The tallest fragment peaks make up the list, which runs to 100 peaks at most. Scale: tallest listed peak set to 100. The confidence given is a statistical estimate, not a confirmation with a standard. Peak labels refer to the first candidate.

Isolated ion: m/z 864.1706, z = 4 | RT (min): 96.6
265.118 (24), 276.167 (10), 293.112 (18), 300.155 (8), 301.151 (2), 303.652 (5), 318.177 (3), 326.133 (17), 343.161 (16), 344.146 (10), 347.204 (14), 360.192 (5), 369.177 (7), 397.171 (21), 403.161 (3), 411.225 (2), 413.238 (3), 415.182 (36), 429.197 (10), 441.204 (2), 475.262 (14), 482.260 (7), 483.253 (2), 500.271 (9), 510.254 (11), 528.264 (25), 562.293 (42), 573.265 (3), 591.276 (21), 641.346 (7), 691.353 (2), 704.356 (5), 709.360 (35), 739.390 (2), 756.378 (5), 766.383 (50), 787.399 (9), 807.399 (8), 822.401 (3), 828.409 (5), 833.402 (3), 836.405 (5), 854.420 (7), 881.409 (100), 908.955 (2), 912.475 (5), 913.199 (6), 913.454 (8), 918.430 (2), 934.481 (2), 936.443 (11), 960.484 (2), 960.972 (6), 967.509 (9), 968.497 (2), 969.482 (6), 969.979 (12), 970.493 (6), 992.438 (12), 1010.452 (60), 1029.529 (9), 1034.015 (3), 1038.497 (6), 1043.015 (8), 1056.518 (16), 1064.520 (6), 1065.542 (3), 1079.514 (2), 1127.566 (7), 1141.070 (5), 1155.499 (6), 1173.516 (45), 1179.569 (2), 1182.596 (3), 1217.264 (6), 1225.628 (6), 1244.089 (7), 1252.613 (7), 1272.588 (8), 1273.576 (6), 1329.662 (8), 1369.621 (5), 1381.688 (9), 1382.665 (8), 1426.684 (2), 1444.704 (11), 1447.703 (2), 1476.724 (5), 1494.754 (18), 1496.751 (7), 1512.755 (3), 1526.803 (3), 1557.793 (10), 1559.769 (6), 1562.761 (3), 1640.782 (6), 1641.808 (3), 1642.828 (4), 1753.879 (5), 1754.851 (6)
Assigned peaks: y2+ (276.17), y3+ (347.20), y4+ (475.26), y5+ (562.29), y6+ (709.36), y7+ (766.38), y8+ (881.41), y8++ (441.20), y9+ (1010.45), y10+ (1173.52), y11+ (1272.59), y12+ (1369.62), b3+ (344.15), b4+ (415.18), b5+ (528.26), b6+ (641.35), b7+ (756.38), b10+ (1056.52), b13+ (1381.69), b13++ (691.35), b14+ (1494.75), b18++ (969.48), b19++ (1043.02), b21++ (1141.07), y9-H2O+ (992.44), y10-H2O+ (1155.50), b3-H2O+ (326.13), b4-H2O+ (397.17), b5-H2O+ (510.25), b10-H2O+ (1038.50), b18-H2O++ (960.48), b18-NH3++ (960.97), b19-H2O++ (1034.02), a5+ (500.27), internal-YE-CO (265.12), internal-YE (293.11), internal-DAI (300.16), internal-DGK (301.15), internal-PVY (360.19), internal-DAII (413.24), b18++ isotope (969.98)
Candidates:
1) EVDAIIDGKDPVEIKEADFPVYEN(deam)GFSQATR (prob. 0.99)
Mods: deamidation on N24
Calculated monoisotopic mass: 3452.6624 Da
Error: -2.6 ppm
Explained intensity: 68%
Bond coverage: 20 of 30
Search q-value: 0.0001
Source protein: Transketolase (tkt, A0AAX1K0X2)
Residues: 324-354
Measured neutral mass: 3452.653 Da
Order not shown by the fragments: E1-D3, G8-D10, P11-E13, K15-D18, T30-R31

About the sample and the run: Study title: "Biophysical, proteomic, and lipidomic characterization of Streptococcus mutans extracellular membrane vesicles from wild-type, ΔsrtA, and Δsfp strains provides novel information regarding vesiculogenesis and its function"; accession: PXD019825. Sample source (organism): Streptococcus mutans serotype C. The sample: material: cytoplasmic membrane; medium: Terleckyj defined medium; genotype: sfp deletion. Peptides were produced with trypsin as the protease. Tandem mass spectra were obtained on Q Exactive HF.